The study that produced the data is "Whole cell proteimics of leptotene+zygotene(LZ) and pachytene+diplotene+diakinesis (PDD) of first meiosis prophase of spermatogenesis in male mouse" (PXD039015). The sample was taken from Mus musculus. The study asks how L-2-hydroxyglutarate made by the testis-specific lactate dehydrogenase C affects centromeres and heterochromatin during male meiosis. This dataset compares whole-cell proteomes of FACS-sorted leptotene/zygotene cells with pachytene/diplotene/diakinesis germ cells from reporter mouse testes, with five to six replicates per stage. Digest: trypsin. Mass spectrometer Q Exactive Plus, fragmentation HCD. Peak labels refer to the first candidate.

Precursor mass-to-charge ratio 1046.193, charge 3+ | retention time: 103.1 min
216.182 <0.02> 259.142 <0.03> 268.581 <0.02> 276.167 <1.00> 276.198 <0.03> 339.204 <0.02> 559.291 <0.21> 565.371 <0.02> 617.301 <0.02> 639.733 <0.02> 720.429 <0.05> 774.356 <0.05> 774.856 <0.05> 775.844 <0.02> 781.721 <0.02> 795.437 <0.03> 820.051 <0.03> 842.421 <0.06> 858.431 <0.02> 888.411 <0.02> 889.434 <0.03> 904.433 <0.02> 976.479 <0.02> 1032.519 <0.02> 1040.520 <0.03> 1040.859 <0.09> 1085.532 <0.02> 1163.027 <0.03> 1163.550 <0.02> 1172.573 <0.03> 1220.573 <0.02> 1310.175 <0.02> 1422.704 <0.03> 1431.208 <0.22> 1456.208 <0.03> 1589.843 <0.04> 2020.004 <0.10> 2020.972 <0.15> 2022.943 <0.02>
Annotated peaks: y2-NH3 = 259.142; y2 = 276.167; int PLQ = 339.204; y10^2+ = 559.291; b5 = 565.371; y14^2+ = 774.356; y14^2+ isotope = 774.856; b7 = 795.437; y16^2+ = 888.411; y8 = 904.433; parent-NH3^3+ = 1040.520; parent-NH3^3+ isotope = 1040.859; y22-NH3^2+ = 1220.573; b26-NH3^2+ = 1422.704; b26^2+ = 1431.208; b14 = 1589.843; b18 = 2020.004
Peptide matches:
1. LPLQLDDAIRPEVEGEEDGRATVNQDTR, probability 0.90
Modifications: none
Backbone bonds with an ion: 7 of 27
Source protein: Aspartate--tRNA ligase, cytoplasmic (Dars1, Q922B2)
Precursor neutral mass: 3135.557 Da